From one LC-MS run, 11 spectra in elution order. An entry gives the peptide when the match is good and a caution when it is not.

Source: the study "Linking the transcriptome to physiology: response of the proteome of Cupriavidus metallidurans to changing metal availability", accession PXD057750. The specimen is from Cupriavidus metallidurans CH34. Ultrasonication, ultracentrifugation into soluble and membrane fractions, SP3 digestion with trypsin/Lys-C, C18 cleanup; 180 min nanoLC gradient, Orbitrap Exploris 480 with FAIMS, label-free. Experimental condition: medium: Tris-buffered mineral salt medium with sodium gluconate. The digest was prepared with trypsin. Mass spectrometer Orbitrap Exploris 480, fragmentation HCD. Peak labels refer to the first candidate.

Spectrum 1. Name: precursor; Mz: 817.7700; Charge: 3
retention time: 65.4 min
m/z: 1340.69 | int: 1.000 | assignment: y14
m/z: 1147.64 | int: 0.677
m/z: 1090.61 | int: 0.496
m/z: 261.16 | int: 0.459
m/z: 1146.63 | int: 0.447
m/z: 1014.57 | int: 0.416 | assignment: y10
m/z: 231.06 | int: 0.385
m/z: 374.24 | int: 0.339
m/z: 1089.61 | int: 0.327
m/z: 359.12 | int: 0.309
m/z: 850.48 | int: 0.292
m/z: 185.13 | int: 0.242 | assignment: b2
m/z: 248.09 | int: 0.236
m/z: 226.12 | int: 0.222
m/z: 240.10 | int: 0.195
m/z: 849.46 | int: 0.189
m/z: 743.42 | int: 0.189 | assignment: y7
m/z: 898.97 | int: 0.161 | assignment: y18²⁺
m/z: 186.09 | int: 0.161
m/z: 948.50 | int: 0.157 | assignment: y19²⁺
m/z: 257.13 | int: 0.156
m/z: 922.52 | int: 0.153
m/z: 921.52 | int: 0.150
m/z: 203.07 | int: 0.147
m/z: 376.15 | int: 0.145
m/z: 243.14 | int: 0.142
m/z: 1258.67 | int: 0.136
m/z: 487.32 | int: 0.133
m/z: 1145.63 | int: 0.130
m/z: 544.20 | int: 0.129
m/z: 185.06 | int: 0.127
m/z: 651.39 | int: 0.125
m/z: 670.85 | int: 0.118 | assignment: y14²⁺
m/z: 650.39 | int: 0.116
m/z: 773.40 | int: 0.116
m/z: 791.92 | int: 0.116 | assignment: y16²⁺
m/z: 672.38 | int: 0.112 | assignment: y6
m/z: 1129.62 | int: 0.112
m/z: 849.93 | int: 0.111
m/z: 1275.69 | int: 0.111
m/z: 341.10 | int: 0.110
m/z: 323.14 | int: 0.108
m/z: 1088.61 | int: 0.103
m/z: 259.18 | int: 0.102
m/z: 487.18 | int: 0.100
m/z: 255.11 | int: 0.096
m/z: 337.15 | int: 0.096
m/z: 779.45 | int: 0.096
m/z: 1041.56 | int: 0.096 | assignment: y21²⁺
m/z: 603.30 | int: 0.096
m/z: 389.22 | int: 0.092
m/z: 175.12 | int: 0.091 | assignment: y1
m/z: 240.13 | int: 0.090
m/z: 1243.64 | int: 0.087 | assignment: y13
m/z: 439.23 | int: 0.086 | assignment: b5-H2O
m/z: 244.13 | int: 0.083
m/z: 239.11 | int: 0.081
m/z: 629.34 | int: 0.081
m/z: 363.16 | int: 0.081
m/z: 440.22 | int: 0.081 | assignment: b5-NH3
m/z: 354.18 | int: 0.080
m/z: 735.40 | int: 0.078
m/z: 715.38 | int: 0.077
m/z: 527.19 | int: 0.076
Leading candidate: ALGQSVVVDNKPGGN[Deamidated]GTIAAQAVQR, probability 95%
Chemical formula: C103H175N33O36; Theoretical neutral mass: 2450.2877 Da; From protein: Extra-cytoplasmic Solute Receptor (bug, Q1LLH4); Precursor neutral mass: 2450.288 Da; Stretches of unproven order: A1-L2, G3-Q4, S5-V6, V8-D9, N10-K11, G13-N15, G16-I18, A20-Q24

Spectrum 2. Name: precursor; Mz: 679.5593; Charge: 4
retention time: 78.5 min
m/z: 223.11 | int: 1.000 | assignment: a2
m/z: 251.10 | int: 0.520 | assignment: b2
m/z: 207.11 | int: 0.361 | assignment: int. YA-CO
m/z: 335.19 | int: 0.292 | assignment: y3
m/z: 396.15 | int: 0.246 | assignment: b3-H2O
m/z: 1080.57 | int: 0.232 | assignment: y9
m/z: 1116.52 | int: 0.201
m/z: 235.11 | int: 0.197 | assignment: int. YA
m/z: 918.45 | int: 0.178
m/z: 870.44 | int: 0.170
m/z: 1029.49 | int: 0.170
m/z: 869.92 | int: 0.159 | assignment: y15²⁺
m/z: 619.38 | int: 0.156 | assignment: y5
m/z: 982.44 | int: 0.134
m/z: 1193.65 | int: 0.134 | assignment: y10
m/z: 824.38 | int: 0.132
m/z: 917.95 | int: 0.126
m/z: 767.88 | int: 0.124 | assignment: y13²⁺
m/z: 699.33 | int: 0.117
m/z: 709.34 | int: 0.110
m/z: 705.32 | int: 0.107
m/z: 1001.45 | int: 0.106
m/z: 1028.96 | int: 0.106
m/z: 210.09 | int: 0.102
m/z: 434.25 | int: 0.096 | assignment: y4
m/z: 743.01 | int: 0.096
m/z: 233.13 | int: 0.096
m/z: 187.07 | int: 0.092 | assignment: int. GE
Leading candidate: YSYASSGTC[Carbamidomethyl]GFGHM[Oxidation]LGEQFK[Carbamidomethyl]VSTK, probability 35%
Precursor neutral mass: 2714.208 Da

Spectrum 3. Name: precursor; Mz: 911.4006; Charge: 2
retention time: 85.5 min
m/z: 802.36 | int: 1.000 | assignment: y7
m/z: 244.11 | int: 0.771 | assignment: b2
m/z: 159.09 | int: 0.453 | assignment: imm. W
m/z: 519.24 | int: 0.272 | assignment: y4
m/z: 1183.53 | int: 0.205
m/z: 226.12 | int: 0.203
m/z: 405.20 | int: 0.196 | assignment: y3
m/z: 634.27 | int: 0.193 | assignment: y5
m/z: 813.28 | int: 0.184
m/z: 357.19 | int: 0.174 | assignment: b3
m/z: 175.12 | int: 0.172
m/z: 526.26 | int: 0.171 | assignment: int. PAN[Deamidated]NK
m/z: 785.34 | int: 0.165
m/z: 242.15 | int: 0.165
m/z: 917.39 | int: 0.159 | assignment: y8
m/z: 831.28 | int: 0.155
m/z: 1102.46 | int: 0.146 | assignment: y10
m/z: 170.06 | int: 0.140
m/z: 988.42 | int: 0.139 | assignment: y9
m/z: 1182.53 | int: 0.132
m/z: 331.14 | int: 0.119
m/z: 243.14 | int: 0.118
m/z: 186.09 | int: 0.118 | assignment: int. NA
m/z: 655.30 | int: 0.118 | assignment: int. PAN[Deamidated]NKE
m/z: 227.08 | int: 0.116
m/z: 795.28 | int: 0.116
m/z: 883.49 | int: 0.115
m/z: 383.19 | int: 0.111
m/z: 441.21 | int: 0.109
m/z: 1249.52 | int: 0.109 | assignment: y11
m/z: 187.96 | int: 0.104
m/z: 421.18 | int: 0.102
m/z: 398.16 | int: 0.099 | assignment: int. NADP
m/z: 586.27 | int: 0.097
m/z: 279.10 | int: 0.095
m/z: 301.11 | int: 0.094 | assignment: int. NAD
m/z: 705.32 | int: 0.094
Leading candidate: WGIESFNADPAN[Deamidated]NKEE, probability 70%; else WGIESFNADPANN[Deamidated]KEE, probability 25%
The site of the modification is ambiguous.
From protein: Molybdopterin synthase catalytic subunit (moaE, Q1LLY5); Precursor neutral mass: 1820.787 Da

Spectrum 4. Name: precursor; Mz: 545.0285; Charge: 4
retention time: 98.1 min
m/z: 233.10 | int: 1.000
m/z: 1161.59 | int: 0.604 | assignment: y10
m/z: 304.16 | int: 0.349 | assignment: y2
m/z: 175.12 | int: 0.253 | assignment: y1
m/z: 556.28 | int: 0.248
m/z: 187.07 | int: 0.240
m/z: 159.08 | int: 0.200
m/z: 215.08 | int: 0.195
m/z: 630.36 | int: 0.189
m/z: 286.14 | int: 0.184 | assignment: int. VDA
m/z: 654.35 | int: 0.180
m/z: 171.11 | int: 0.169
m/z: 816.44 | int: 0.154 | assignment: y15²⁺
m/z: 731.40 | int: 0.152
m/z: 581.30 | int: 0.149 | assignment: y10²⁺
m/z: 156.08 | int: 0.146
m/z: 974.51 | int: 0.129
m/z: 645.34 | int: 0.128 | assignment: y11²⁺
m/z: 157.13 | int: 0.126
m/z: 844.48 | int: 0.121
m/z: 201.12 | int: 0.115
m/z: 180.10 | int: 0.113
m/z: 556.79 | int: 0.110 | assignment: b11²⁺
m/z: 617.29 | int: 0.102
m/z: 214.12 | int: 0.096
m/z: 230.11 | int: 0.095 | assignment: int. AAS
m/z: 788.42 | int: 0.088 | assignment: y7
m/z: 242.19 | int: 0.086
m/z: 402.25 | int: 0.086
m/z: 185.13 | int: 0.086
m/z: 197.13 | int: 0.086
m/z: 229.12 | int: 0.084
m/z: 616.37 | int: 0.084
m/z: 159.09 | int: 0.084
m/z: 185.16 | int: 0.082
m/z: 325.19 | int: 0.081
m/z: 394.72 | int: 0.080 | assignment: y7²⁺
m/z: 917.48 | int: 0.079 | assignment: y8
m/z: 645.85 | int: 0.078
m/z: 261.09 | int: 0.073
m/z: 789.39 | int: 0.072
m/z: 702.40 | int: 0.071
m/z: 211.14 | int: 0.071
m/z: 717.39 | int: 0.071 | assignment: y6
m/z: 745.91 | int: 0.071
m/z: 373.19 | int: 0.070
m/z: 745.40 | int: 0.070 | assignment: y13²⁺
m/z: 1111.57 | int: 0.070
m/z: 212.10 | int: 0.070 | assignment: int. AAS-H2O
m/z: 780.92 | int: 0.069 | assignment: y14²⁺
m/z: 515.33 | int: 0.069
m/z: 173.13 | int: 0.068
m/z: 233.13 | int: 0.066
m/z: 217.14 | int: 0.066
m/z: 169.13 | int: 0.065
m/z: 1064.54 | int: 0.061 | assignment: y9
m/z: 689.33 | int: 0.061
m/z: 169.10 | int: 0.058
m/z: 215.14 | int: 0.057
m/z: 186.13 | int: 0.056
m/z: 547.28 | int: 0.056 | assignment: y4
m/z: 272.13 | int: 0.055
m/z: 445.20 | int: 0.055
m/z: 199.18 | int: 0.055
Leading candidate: C[Carbamidomethyl]VDAVAASLKPFEAGLKDER via the M+1 peak, probability 90%
Chemical formula: C94H154N26O31S; Theoretical neutral mass: 2175.0994 Da; From protein: Fused 3-hydroxybutyryl-CoA epimerase and delta(3)-cis-delta(2)-trans-enoyl-CoA isomerase and enoyl-CoA hydratase 3-hydroxyacyl-CoA dehydrogenase (fadB, Q1LM92); Precursor neutral mass: 2176.085 Da (M+1 peak); Stretches of unproven order: C1-V5, S8-L9, G15-L16, K17-D18

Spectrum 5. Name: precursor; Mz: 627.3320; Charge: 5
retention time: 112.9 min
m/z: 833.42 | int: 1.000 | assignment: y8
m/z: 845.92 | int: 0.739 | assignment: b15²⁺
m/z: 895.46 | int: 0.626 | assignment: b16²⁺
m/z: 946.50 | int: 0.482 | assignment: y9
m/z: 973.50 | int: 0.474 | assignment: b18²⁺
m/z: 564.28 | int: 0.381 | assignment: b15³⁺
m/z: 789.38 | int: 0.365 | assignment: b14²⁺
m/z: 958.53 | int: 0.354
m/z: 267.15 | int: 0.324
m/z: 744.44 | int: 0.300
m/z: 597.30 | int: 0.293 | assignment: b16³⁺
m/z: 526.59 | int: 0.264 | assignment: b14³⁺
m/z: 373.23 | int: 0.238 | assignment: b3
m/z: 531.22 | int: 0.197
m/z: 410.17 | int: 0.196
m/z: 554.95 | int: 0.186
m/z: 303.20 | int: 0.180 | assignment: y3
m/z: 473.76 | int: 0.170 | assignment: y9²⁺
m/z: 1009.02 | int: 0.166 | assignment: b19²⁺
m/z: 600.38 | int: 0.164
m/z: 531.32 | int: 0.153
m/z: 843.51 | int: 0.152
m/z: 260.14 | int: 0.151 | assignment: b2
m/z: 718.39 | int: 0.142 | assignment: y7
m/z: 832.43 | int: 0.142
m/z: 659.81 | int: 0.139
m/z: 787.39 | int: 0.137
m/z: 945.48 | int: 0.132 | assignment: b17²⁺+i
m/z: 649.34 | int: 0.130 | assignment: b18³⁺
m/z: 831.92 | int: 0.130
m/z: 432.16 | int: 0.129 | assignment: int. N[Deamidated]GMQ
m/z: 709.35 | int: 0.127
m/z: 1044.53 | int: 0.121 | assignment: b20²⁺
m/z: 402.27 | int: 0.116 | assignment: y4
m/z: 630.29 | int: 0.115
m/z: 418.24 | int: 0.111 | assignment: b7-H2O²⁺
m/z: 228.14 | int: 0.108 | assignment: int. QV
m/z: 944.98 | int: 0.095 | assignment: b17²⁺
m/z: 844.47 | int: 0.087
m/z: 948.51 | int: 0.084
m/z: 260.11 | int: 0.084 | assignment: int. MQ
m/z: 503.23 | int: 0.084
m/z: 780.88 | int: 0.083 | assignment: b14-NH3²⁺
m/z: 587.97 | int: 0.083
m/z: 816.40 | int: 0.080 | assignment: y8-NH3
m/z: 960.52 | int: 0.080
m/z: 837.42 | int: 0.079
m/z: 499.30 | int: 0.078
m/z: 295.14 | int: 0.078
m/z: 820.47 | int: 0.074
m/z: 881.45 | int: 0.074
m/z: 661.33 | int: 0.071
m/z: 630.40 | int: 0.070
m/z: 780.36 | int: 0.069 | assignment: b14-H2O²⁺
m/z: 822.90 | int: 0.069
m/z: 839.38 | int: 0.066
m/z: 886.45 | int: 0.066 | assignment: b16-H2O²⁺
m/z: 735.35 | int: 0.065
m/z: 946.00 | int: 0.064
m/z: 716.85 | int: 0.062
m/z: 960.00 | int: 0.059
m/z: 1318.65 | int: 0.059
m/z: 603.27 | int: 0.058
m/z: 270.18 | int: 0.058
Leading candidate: MKIPVFHDDQHGTAIVVGAAVIN[Deamidated]GMQVVGK, probability 90%
Chemical formula: C139H226N38O40S2; Theoretical neutral mass: 3131.6260 Da; From protein: Fused malic enzyme oxidoreductase phosphotransacetylase (maeB1, Q1LIV8); Precursor neutral mass: 3131.624 Da; Stretches of unproven order: M1-K2, P4-A14, G24-Q26, V28-K30

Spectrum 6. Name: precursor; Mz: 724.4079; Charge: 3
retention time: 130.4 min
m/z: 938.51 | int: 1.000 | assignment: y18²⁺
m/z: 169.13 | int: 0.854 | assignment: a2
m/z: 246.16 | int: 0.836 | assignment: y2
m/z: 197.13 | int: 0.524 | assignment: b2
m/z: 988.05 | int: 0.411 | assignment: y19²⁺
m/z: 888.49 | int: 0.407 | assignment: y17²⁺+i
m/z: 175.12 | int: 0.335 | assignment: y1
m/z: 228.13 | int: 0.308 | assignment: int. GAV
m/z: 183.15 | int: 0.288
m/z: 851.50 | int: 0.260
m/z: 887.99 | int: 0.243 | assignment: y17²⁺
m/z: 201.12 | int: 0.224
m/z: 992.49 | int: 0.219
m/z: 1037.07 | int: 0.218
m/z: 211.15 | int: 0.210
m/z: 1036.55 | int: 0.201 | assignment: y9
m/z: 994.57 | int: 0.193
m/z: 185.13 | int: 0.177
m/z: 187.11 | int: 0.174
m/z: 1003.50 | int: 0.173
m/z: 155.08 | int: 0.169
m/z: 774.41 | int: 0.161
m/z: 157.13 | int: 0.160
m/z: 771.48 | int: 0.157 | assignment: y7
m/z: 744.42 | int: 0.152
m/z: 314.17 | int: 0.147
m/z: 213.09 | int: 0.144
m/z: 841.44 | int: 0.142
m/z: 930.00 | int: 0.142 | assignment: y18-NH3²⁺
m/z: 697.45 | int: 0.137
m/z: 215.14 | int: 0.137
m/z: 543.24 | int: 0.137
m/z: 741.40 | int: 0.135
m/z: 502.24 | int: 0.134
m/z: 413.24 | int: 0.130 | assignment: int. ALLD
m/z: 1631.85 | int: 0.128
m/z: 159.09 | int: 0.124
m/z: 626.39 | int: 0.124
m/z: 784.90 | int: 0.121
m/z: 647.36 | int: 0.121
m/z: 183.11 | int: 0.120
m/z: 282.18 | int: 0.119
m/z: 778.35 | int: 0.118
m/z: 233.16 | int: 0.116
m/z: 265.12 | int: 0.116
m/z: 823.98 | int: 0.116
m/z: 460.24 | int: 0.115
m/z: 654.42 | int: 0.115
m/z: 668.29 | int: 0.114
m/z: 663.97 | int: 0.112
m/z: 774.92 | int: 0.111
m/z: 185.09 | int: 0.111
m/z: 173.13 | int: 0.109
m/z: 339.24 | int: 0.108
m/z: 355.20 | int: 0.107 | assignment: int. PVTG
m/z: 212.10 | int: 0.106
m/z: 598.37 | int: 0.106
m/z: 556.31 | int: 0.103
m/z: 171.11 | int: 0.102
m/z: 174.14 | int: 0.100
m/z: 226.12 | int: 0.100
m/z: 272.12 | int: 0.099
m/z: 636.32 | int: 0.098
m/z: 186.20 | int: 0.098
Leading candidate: VPVTGAVIVTTPQDIALLDAR + a sodium ion in place of a proton (+21.982 Da) (site open), probability 35%
Precursor neutral mass: 2170.202 Da

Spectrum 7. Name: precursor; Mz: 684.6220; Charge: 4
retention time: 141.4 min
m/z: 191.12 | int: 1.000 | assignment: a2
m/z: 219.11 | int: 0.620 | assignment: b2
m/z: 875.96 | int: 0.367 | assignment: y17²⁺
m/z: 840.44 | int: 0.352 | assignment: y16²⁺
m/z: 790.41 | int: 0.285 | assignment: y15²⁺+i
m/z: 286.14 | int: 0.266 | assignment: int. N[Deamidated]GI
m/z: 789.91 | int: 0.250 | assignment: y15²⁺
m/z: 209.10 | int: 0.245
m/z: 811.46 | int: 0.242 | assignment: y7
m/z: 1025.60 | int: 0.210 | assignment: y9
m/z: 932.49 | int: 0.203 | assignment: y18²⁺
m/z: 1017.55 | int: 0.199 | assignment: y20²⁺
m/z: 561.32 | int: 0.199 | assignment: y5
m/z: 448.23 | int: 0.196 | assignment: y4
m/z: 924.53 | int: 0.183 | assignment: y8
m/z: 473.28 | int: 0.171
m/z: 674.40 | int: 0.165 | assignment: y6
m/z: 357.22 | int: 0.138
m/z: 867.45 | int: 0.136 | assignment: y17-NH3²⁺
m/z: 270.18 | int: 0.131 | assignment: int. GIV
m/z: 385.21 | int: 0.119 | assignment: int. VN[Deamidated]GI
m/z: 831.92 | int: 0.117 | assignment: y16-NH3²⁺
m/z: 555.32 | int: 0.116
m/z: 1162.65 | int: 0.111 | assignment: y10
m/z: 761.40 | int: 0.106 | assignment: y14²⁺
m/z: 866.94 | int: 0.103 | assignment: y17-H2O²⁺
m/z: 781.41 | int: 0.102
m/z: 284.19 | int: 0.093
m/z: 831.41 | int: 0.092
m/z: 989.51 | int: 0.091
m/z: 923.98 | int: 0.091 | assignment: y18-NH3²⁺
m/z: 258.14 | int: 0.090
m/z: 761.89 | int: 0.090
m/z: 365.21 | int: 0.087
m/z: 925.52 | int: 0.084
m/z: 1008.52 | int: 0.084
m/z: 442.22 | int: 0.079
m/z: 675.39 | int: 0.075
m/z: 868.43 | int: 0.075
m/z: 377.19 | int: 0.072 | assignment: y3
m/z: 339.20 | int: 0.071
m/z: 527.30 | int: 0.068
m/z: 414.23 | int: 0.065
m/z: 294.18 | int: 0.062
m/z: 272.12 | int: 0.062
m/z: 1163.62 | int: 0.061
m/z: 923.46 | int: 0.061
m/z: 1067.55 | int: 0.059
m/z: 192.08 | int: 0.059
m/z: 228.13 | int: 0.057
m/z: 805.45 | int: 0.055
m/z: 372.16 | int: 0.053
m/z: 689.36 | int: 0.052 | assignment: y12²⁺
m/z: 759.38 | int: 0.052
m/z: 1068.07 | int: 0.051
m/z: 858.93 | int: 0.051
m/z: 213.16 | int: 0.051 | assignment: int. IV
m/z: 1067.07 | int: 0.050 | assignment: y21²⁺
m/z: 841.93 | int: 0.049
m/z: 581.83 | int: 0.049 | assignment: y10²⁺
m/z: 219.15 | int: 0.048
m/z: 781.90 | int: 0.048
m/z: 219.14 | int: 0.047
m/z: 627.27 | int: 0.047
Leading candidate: AFVN[Deamidated]GIVGLLATGGSTNHTLHLIAMAR, probability 90%
Chemical formula: C121H199N35O35S; Theoretical neutral mass: 2734.4589 Da; From protein: Phosphogluconate dehydratase (edd1, Q1LB15); Precursor neutral mass: 2734.459 Da; Stretches of unproven order: A1-F2, V3-I6, G8-L9, G14-S15, T16-N17, M25-R27

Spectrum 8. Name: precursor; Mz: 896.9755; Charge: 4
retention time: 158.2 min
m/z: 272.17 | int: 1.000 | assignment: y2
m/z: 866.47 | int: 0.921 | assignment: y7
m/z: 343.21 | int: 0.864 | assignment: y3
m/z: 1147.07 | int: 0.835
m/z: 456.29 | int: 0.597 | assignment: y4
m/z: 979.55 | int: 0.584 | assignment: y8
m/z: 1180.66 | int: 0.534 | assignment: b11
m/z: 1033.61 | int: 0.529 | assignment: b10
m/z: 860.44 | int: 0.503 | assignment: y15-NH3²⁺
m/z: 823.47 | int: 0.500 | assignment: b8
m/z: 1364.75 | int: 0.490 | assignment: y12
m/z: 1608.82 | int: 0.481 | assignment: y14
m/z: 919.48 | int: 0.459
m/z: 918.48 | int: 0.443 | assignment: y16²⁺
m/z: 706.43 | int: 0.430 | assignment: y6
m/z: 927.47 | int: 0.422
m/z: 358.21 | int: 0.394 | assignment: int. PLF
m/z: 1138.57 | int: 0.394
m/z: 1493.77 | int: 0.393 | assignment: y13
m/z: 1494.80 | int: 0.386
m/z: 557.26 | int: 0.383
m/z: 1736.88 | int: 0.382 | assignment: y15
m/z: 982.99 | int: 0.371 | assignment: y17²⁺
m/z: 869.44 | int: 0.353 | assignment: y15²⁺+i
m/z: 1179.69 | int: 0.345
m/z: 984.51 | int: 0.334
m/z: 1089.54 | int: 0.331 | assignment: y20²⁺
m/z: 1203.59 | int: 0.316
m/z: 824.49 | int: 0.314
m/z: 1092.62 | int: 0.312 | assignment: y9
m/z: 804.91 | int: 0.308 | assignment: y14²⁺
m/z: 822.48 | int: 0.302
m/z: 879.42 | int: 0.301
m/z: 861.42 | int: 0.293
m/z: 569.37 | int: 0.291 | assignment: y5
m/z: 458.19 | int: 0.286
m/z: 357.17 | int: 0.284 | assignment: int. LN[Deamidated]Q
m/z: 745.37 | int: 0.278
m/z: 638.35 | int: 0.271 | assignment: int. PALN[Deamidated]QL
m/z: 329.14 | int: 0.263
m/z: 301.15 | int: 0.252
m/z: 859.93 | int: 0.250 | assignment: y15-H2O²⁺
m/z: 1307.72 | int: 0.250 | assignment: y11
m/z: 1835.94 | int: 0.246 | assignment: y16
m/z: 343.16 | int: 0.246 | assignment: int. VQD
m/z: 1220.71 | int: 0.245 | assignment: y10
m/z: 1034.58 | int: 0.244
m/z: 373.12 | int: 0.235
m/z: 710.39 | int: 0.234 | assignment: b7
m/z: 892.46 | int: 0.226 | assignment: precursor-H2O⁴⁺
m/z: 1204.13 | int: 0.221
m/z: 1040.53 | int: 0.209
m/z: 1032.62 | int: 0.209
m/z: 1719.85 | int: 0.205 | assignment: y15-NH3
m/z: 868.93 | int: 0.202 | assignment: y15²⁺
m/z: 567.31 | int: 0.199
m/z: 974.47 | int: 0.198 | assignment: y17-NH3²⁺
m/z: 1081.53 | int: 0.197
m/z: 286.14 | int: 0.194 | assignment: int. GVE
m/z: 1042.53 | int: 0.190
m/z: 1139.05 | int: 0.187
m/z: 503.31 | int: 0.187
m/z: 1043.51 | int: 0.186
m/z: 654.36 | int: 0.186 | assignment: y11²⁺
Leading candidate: GKPALN[Deamidated]QLPLFINGGVEVQDEGSQLLC[Carbamidomethyl]HLLAPR, probability 45%; else GKPALNQLPLFIN[Deamidated]GGVEVQDEGSQLLC[Carbamidomethyl]HLLAPR, probability 30%; else GKPALNQ[Deamidated]LPLFINGGVEVQDEGSQLLC[Carbamidomethyl]HLLAPR, probability 15%
From protein: tRNA and rRNA cytosine-C5-methylase (sun1, Q1LJC6); Precursor neutral mass: 3583.873 Da

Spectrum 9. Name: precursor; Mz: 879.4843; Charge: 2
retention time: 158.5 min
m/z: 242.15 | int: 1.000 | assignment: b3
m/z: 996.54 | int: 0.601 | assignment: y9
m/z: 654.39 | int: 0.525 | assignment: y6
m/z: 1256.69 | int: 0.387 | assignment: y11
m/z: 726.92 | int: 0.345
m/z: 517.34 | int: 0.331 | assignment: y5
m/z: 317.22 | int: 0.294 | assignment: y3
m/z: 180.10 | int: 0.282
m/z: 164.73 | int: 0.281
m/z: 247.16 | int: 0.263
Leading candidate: AGLLM[Oxidation]FINDIHSLGLK, probability 90%
Chemical formula: C80H132N20O22S; Theoretical neutral mass: 1756.9546 Da; From protein: ABC-type transporter, periplasmic component (Rmet_3518, Q1LHI6); Precursor neutral mass: 1756.954 Da; Peptide ends: one end was not made by the enzyme; Stretches of unproven order: A1-L3, L4-M5, F6-I7, N8-I10, S12-L13, G14-K16

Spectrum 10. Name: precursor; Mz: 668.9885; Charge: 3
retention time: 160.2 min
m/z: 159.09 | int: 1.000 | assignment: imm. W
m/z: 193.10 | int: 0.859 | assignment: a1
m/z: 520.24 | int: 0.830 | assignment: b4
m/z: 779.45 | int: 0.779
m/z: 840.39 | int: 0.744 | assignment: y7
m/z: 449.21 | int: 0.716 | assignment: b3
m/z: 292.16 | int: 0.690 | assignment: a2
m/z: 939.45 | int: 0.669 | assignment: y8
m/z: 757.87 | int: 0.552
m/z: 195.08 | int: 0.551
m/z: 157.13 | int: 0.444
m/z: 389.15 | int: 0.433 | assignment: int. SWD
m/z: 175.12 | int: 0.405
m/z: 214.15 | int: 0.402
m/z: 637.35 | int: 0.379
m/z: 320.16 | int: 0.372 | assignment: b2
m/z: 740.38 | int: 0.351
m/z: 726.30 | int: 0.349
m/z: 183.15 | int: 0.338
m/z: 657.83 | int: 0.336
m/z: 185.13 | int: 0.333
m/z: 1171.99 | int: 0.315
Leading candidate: [Carbamidomethyl]-YVEAFWNVVSWDFASK, probability 40%
Precursor neutral mass: 2003.944 Da

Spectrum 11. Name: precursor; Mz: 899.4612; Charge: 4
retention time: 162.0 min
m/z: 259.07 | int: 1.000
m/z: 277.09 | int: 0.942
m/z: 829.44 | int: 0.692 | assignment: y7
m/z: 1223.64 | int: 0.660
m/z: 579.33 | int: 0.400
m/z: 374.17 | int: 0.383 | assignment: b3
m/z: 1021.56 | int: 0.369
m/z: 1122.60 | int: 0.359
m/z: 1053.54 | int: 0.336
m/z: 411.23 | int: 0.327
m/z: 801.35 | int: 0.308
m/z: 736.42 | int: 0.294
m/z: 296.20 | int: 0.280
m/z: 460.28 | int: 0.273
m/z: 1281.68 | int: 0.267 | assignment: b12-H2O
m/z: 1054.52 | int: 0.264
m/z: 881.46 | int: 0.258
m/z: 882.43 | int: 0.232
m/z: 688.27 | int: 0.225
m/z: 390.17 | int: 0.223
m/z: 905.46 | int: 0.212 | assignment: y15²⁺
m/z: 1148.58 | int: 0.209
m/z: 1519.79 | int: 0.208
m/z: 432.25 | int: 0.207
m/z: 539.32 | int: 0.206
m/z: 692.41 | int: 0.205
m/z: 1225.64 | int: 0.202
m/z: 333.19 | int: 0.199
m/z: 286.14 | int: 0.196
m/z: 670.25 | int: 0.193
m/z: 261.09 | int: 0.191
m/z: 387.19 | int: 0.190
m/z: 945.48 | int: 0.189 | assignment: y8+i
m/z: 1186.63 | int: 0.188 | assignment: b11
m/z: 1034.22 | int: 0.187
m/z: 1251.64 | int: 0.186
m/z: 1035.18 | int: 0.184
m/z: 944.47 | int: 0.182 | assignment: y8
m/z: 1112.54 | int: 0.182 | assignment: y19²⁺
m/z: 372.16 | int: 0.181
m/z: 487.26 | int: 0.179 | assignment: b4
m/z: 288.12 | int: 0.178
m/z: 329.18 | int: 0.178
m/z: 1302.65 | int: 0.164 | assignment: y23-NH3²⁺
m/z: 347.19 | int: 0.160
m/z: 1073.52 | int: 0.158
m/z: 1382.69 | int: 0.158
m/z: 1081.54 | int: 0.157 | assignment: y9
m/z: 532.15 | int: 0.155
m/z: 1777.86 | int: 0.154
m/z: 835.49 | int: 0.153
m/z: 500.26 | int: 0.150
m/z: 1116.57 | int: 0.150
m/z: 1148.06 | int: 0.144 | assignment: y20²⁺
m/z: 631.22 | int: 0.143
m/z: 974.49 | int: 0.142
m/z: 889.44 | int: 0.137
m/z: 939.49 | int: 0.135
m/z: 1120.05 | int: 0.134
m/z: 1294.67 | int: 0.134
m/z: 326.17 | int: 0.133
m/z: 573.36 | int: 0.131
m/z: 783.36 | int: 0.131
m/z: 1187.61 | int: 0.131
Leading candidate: IMEILSNATNVIAEGEVLQLLNM[Oxidation]HDPEVTVER via the M+1 peak, probability 90%
Chemical formula: C154H257N41O53S2; Theoretical neutral mass: 3592.8117 Da; From protein: Octaprenyl diphosphate synthase (ispB, Q1LIP7); Precursor neutral mass: 3593.816 Da (M+1 peak); Stretches of unproven order: I1-E3, L5-V11, E14-V17, L18-M23, P26-R32